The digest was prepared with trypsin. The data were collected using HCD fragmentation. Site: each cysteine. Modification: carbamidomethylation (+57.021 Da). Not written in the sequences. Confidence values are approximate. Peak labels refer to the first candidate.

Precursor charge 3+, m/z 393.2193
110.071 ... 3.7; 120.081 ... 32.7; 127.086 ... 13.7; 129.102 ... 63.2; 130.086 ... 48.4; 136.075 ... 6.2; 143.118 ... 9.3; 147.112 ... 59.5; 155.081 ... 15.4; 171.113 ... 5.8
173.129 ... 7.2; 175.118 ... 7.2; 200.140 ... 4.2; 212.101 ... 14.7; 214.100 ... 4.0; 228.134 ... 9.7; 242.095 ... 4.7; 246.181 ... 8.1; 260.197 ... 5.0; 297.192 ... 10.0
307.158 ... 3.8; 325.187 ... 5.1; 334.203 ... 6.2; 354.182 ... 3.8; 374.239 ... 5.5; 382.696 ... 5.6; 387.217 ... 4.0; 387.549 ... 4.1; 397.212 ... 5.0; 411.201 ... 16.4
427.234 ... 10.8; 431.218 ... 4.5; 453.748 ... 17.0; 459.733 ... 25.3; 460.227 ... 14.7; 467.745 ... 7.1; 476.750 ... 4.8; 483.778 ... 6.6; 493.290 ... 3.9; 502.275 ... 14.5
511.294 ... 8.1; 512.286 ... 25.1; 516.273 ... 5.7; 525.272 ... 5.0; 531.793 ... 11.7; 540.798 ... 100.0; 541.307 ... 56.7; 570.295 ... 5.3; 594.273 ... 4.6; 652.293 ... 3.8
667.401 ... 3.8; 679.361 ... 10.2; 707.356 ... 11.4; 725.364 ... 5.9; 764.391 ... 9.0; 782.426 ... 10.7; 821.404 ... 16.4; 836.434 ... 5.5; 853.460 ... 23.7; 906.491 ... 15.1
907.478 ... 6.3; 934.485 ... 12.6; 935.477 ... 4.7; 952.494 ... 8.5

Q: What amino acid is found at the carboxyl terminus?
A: Lysine [K].

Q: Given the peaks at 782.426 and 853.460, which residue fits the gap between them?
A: For a gap of 71.034, the match is alanine (A), with residue mass 71.037.

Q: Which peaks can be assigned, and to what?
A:
y1: 147.112
y2: 260.197
y4: 374.239
y5: 511.294
y6: 667.401
y6^2: 334.203
y7: 782.426
y8: 853.460
y8^2: 427.234
y9^2: 483.778
y10^2: 512.286
y11^2: 540.798
b2: 155.081
b3: 212.101
b4: 325.187
b9^2: 431.218
b10^2: 459.733
b11^2: 516.273
y1-H2O: 129.102
y1-NH3: 130.086
y8-NH3: 836.434
y11-H2O^2: 531.793
a2: 127.086
a4: 297.192
precursor-H2O^3: 387.217
precursor-NH3^3: 387.549
GI-CO internal: 143.118
GI internal: 171.113
GGI internal: 228.134
imm H: 110.071

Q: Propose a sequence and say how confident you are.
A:
1) PGGIADRHGGLK (99%)

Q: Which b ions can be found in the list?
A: b2, b3, b4, b9, b10 and b11.

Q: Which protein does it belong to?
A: Protein lin-7 homolog C (LIN7C, Q9NUP9, Homo sapiens), residues 124 to 135 (shared; other genes: 1).

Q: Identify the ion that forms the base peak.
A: What appears at m/z 540.798 is y11^2, namely the last 11 residues (GGIADRHGGLK), charge 2+.

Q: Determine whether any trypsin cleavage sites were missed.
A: The enzyme failed to cut after R7, giving a count of 1.